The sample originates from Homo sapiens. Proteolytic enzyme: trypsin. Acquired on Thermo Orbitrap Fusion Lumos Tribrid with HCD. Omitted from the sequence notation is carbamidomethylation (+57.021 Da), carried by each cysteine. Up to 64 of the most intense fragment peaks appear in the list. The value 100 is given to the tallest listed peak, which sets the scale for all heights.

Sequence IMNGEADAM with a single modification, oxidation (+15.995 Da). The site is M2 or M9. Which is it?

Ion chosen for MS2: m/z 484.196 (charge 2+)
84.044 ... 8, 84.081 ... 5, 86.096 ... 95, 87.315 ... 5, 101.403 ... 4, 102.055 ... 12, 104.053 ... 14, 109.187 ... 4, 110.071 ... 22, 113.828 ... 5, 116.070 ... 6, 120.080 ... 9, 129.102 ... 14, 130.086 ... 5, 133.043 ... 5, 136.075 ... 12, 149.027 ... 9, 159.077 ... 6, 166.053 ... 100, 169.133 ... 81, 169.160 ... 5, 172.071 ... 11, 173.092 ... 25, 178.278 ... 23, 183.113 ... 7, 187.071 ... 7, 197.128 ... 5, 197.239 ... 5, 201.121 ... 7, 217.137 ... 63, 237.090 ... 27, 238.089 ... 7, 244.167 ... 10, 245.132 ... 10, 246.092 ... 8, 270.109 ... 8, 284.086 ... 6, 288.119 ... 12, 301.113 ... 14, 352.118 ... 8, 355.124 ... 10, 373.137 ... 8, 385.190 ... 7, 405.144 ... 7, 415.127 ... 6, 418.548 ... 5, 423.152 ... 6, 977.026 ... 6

Answer: M9 (IMNGEADAM[+15.9949]). Placement on M9 fits y1 at 166.053, y2 at 237.090 and b2 at 245.132; placement on M2 does not.

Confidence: almost certain, 99%
Ion assignments: 84.044 is imm. E-18, 86.096 is imm. L/I, 102.055 is imm. E, 104.053 is imm. M, 159.077 is int(GE-28), 166.053 is y1, 172.071 is int(NG), 173.092 is y2-64, 187.071 is int(GE), 217.137 is a2, 237.090 is y2, 245.132 is b2, 246.092 is int(MN), 288.119 is y3-64, 301.113 is int(NGE), 352.118 is y3, 373.137 is int(GEAD), 405.144 is y4-18, 423.152 is y4